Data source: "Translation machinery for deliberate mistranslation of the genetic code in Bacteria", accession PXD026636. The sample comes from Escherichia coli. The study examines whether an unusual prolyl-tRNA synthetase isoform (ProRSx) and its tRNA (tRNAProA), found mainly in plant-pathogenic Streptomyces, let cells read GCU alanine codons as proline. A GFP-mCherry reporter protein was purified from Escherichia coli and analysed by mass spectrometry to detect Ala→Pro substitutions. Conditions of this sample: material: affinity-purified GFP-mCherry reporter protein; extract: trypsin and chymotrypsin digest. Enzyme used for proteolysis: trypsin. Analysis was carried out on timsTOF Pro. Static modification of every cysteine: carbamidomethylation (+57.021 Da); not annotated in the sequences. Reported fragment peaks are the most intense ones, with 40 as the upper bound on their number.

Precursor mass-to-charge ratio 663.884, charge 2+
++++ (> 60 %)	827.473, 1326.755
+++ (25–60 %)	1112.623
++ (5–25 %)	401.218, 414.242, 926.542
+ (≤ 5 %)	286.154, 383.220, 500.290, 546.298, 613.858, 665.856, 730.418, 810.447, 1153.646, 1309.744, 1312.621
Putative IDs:
1. TLWVPALKQDR (confidence 99%)
Theoretical neutral mass: 1325.7456 Da; Cleavages seen: 5 of 10; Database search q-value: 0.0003
Matched peaks: 1326.755 -> prec, 827.473 -> y7, 1112.623 -> y9, 926.542 -> y8, 401.218 -> b3, 414.242 -> y7(2+), 730.418 -> y6, 500.290 -> b4, 810.447 -> y7-NH3, 546.298 -> y4, 286.154 -> internal WV